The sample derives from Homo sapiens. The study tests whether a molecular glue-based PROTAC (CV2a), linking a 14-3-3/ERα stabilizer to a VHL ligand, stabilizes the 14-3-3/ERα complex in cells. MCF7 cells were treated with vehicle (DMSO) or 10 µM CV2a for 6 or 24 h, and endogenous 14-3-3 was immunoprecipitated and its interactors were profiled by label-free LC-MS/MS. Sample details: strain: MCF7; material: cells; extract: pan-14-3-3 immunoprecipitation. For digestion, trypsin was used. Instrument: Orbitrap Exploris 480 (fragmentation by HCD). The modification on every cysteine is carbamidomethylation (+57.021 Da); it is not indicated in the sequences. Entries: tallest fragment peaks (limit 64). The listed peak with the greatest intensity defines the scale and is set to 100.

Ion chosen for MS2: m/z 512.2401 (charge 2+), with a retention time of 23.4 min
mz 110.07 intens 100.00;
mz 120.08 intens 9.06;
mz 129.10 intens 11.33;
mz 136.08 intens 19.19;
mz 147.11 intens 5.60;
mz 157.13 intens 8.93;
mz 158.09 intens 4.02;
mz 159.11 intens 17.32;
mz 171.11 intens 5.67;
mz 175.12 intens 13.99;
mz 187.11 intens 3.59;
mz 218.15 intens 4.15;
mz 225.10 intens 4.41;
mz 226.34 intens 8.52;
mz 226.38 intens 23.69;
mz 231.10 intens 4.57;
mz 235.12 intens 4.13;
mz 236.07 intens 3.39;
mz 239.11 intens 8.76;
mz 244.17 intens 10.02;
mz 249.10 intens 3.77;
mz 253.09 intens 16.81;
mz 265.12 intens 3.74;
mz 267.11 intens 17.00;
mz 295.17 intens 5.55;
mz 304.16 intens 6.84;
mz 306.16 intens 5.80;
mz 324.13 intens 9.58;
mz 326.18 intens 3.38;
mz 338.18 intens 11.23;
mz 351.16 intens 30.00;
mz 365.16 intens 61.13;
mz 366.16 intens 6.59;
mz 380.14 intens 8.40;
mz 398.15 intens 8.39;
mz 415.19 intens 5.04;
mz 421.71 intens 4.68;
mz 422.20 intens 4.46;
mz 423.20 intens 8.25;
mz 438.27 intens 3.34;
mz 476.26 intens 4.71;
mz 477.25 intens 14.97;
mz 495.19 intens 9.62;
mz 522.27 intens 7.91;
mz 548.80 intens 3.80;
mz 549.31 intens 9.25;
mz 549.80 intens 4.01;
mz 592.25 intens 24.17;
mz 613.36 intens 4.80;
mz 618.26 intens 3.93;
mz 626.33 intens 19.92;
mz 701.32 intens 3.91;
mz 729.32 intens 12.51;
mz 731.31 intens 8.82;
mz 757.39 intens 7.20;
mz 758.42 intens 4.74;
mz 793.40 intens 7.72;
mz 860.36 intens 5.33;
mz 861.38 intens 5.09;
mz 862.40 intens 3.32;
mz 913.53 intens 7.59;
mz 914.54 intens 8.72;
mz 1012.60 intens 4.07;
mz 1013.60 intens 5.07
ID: HEMPPHIY
Posterior probability: 90%
Alternatives: -
Modified residues: none
Molecular formula: C47H66N12O12S
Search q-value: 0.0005
Annotated peaks: imm. H 110.07; imm. Y 136.08; internal-PH 235.12; a2 239.11; b2-18 249.10; b2 267.11; y2 295.17; b6(2+) 365.16; b3-18 380.14; b3 398.15; b7(2+) 421.71; b5 592.25; y5 626.33; a6 701.32; b6 729.32